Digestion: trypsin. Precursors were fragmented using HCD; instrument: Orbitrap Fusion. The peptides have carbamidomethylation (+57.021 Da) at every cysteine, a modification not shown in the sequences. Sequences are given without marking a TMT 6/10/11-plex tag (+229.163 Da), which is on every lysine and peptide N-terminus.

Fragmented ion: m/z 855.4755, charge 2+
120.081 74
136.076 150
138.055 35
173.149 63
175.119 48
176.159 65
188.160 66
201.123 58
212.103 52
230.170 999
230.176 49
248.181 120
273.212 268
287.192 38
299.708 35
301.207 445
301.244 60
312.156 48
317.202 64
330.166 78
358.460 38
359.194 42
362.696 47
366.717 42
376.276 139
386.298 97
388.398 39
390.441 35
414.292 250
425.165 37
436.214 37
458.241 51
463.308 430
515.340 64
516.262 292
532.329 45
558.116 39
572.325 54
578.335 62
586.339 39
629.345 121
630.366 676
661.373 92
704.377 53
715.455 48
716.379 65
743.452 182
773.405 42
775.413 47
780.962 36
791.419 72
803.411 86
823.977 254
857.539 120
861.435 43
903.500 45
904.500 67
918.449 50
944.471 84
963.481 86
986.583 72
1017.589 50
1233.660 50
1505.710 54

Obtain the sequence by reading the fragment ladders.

Neutral precursor mass: 1708.936 Da, from m/z 855.4755 at charge 2+.

y series | from C-terminus | start H2O + H+ (19.018):
y1 376.276: +357.258 = K(+229.16)
y2 463.308: +87.032 = S
y3 578.335: +115.027 = D
From the last y ion to the intact peptide (MH+): 1131.61 = a gap that this step does not resolve

b series, reading in from the N-terminus, initial value a proton (1.007):
b1 301.207: +300.200 = A with the terminal +229.16
b2 414.292: +113.085 = L/I
b3 515.340: +101.048 = T
b4 630.366: +115.026 = D
b5 743.452: +113.086 = L/I

Across the two ladders, b 743.452 to the complement of y 578.335: 389.16 = a gap that this step does not resolve

The steps fix ALTDL(389.16 Da)DSK, where a mass stands for residues that they leave open. L stands for leucine or isoleucine, which have the same mass.

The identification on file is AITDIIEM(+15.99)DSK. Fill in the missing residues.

389.16: IEM(+15.99), 389.162 by calculation
The peptide's calculated mass is 1708.932 Da.

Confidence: 99%
Assignments: intact tag at 230.170, a1 at 273.212, b1 at 301.207, internal ITD-H2O at 312.156, internal ITD at 330.166, y1 at 376.276, a2 at 386.298, b2 at 414.292, y2 at 463.308, b3 at 515.340, y3 at 578.335, b4 at 630.366, y4-CH4SO at 661.373, a5 at 715.455, b5 at 743.452, y6-CH4SO at 903.500